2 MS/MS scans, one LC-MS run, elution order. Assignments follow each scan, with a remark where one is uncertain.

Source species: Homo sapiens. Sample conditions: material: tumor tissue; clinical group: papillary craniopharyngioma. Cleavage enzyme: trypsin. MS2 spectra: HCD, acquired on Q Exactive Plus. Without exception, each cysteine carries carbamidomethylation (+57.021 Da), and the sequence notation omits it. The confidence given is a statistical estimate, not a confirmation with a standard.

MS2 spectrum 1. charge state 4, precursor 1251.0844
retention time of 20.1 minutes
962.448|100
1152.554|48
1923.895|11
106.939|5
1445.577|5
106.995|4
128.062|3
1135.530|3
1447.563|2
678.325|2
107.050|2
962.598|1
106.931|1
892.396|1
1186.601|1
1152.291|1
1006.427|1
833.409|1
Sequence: unassigned

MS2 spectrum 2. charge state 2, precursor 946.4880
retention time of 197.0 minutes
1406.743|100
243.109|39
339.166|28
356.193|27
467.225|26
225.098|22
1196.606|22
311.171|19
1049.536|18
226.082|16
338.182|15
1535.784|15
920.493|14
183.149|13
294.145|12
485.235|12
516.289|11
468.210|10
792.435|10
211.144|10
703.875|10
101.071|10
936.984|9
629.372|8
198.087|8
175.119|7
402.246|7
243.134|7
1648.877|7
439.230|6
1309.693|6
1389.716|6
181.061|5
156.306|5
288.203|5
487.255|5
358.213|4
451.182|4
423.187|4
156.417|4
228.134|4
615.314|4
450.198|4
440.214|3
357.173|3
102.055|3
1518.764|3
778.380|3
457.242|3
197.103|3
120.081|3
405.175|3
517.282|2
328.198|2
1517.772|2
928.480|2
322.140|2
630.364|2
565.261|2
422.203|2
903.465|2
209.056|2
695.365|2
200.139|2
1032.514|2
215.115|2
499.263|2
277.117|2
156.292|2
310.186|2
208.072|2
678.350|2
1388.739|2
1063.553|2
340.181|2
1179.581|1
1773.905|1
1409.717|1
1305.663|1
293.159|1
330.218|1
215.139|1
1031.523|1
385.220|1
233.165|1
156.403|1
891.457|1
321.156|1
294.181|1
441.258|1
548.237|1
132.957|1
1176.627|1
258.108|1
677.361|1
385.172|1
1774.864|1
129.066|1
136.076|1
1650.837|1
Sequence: unknown